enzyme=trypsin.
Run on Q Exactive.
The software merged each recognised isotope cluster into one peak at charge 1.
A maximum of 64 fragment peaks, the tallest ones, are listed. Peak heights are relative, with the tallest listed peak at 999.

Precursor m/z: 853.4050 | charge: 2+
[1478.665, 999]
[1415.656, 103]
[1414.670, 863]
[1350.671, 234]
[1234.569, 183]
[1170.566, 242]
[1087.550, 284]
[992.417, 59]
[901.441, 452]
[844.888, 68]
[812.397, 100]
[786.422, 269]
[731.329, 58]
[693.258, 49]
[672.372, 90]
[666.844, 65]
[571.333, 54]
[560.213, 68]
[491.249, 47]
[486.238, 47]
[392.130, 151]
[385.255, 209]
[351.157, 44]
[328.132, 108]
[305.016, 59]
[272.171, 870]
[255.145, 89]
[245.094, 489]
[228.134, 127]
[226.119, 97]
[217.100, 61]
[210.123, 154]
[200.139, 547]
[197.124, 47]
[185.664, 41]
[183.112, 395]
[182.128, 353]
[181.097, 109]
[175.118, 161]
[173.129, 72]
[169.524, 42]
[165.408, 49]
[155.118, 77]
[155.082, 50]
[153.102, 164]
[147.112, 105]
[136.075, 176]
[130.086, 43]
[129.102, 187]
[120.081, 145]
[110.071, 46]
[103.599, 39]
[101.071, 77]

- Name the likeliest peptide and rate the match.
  {"QVPM[Oxidation]M[Oxidation]SVDNTWLPR": "confident, 99%"}

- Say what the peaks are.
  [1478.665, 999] [y12]
[1415.656, 103] [?]
[1414.670, 863] [y12-CH4SO]
[1350.671, 234] [?]
[1234.569, 183] [?]
[1170.566, 242] [?]
[1087.550, 284] [y9]
[992.417, 59] [?]
[901.441, 452] [y7]
[844.888, 68] [p-NH3 2+]
[812.397, 100] [?]
[786.422, 269] [y6]
[731.329, 58] [y12-NH3 2+]
[693.258, 49] [internal PM[Oxidation]M[Oxidation]SVD]
[672.372, 90] [?]
[666.844, 65] [?]
[571.333, 54] [y4]
[560.213, 68] [?]
[491.249, 47] [?]
[486.238, 47] [?]
[392.130, 151] [internal PM[Oxidation]M[Oxidation]]
[385.255, 209] [y3]
[351.157, 44] [?]
[328.132, 108] [?]
[305.016, 59] [?]
[272.171, 870] [y2]
[255.145, 89] [y2-NH3]
[245.094, 489] [internal PM[Oxidation]]
[228.134, 127] [b2]
[226.119, 97] [?]
[217.100, 61] [internal PM[Oxidation]-CO]
[210.123, 154] [b2-H2O]
[200.139, 547] [a2]
[197.124, 47] [?]
[185.664, 41] [?]
[183.112, 395] [?]
[182.128, 353] [?]
[181.097, 109] [?]
[175.118, 161] [y1]
[173.129, 72] [?]
[169.524, 42] [?]
[165.408, 49] [?]
[155.118, 77] [?]
[155.082, 50] [?]
[153.102, 164] [?]
[147.112, 105] [?]
[136.075, 176] [?]
[130.086, 43] [?]
[129.102, 187] [?]
[120.081, 145] [?]
[110.071, 46] [?]
[103.599, 39] [?]
[101.071, 77] [a1]

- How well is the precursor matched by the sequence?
  The m/z calculates to 853.4055, so the error is -0.5 ppm.

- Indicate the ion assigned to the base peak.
  The m/z 1478.665 peak is y12, meaning the last 12 residues (PMMSVDNTWLPR), charge 1+.

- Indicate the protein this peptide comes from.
  Translation elongation factor EF-3 (DASC09_002270, A0AAV5QDZ7, Saccharomycopsis crataegensis), residues 831 to 844.

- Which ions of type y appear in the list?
  y1, y2, y3, y4, y6, y7, y9 and y12.